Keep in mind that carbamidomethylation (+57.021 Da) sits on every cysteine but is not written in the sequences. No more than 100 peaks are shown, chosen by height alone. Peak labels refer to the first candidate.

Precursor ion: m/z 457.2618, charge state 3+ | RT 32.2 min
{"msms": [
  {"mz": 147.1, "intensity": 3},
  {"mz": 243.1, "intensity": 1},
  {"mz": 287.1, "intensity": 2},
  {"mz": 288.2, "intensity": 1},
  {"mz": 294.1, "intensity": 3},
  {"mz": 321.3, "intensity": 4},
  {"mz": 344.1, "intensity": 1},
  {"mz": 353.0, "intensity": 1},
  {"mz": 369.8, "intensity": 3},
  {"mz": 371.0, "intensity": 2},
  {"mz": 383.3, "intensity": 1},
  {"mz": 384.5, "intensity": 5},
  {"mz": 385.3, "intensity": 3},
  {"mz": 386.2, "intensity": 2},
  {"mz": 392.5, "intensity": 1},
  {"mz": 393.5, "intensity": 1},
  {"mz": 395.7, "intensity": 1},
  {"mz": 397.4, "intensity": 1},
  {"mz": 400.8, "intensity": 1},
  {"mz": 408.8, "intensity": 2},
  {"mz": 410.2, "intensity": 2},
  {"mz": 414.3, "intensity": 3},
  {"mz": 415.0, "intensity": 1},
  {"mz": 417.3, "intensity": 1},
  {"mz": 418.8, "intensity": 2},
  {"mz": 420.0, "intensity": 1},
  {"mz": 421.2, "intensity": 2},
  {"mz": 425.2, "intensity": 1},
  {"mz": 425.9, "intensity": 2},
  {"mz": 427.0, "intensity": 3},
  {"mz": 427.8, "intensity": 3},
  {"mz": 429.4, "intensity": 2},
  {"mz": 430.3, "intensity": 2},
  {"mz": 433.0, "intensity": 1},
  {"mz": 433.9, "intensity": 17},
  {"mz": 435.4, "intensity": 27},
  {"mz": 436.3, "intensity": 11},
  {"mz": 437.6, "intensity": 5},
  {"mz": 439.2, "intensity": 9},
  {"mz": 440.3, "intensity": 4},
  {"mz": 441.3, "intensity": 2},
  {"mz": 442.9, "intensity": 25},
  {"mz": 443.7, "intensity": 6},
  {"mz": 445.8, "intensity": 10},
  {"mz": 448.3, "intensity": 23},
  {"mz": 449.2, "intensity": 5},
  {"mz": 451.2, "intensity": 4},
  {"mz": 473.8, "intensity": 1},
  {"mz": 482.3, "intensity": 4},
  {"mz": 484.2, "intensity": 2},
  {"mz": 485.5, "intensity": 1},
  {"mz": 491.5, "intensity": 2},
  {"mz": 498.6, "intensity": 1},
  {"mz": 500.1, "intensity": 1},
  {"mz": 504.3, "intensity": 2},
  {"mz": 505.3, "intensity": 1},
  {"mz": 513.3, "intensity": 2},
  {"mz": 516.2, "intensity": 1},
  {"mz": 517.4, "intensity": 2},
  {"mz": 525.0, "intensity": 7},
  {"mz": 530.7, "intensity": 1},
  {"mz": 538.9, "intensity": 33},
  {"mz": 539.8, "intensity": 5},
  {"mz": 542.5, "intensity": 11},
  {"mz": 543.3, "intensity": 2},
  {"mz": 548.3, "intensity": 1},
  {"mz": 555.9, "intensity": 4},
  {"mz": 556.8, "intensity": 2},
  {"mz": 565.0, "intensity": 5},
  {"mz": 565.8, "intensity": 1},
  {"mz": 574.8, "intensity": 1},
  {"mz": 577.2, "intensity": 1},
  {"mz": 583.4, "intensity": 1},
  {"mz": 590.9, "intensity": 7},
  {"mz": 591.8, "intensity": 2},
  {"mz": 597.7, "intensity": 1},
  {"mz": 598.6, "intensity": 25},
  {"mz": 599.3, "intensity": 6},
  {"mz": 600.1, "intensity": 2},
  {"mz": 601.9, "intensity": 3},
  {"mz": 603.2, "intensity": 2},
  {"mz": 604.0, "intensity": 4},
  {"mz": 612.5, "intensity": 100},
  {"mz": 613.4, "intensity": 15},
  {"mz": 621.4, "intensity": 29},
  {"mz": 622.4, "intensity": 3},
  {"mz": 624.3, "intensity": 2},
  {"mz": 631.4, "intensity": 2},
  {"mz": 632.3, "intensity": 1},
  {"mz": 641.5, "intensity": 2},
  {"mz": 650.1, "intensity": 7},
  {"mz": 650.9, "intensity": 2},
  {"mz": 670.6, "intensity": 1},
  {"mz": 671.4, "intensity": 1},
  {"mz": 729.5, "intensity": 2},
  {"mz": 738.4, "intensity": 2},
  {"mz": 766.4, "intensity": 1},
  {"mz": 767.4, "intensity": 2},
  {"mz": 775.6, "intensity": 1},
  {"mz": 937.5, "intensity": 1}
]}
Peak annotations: y(1) +K = 147.1, y(2) +F = 294.1, y(4) +PL = 504.3, y(6) +PQ = 729.5, y(9)++ +PTR = 542.5, b(5)++ = 321.3, b(6) +P = 738.4, b(6)++ = 369.8, b(7)++ +Q = 433.9, b(8)++ +P = 482.3, b(9)++ +L = 538.9, b(10)++ +F = 612.5
Ranking: {"(+43.01)-SRPTRPQPLFK": 0.85, "something else": 0.15}
Modifications: carbamylation on the N-terminus; Calculated monoisotopic mass: 1368.7626 Da; Intensity explained: 34%; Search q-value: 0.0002; From protein: CTP synthase (pyrG, P13242); Position in protein: 512-522; Residues the ladder does not order: S1-R2, P3-R5

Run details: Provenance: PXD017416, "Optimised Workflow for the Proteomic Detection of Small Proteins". Sample: Bacillus subtilis subsp. subtilis str. 168. Recorded for this sample: strain: 168 trp+; material: cells; extract: Lys-C digest; method: LTQ Orbitrap Elite, CID. The fragmentation method was CID. Fragment tolerance: 0.5 m/z.